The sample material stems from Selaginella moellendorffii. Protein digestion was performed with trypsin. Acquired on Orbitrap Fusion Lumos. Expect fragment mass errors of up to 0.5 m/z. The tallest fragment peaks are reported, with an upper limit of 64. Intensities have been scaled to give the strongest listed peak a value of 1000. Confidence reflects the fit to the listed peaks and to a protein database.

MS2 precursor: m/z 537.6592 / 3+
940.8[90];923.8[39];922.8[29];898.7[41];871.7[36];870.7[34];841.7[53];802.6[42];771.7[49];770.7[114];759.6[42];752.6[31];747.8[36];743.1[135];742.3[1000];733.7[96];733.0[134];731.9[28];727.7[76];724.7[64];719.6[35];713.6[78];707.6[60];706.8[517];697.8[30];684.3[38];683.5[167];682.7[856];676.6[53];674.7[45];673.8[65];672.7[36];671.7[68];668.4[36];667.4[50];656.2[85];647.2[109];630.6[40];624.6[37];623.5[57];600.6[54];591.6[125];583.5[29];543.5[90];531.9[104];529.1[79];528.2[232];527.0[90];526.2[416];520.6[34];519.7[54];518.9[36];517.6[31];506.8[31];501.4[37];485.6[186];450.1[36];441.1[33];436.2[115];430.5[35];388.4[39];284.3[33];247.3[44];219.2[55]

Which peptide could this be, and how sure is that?
KATELGLQVKPWIK
Match confidence: firm

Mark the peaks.
y_5 = 671.7 | y_6 = 770.7 | y_7 = 898.7 | y_7++ = 450.1 | y_10++ = 591.6 | y_11++ = 656.2 | y_12++ = 706.8 | y_13++ = 742.3 | b_4 = 430.5 | b_6 = 600.6 | b_7 = 713.6 | b_8 = 841.7 | b_9 = 940.8 | b_12++ = 676.6 | y_6-H2O = 752.6 | y_11-H2O++ = 647.2 | b_3-NH3 = 284.3 | y_4 or b_5 = 543.5 | b_13++ or y_13-H2O++ = 733.0 | precursor-H2O+++ = 531.9 | y_5 iso1 = 672.7 | y_6 iso1 = 771.7

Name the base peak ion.
The ion observed at m/z 742.3 is y_13++. It represents the last 13 residues (ATELGLQVKPWIK), charge 2+.

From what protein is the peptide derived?
Aconitate hydratase (SELMODRAFT_133937, D8T7Z2), residues 467 to 480 (shared; other genes: 1).

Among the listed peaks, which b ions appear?
b4, b6, b7, b8, b9 and b12.

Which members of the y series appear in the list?
y5, y6, y7, y10, y11, y12 and y13.